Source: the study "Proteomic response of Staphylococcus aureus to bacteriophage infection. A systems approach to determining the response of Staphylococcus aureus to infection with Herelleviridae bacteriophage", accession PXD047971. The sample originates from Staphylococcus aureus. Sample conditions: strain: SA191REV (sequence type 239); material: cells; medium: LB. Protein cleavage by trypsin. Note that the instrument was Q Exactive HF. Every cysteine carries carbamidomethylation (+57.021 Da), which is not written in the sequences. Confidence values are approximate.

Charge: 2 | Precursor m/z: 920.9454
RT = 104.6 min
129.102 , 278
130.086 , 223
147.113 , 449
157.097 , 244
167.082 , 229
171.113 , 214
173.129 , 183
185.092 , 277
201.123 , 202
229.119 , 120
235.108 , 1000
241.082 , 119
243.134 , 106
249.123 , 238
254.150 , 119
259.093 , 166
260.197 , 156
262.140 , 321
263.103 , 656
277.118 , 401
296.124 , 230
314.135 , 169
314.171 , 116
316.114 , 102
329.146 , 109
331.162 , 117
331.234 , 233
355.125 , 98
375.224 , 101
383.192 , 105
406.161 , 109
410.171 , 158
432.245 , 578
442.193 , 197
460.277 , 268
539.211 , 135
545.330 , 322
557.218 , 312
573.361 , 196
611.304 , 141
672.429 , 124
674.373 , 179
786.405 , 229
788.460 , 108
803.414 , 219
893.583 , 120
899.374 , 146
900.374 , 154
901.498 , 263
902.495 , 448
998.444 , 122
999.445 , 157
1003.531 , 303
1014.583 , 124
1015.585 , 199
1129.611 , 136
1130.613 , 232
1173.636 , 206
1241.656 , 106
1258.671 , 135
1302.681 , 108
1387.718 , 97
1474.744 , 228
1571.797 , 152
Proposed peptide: DFFEEGLTVEEIGLDK (very strong, 99%)
Formula: C83H125N17O30 | Calculated mass: 1839.8778 Da | Precursor mass error: -0.9 ppm | Intensity explained: 40% | Bond coverage: 12 of 15 | Protein match: 6-phosphogluconate dehydrogenase, decarboxylating (SAV2302, A0A0H3JWW3) | Taxon: Staphylococcus aureus | Order taken from the database: D1-F2, G6-L7, T8-V9
Explained peaks: y1-H2O = 129.102, y1-NH3 = 130.086, y1 = 147.113, a2 = 235.108, y2 = 262.140, b2 = 263.103, int EEG = 316.114, y3 = 375.224, int FEE = 406.161, b3 = 410.171, y4 = 432.245, b4 = 539.211, y5 = 545.330, y6 = 674.373, y7 = 803.414, y9 = 1003.531, y11 = 1173.636, y12 = 1302.681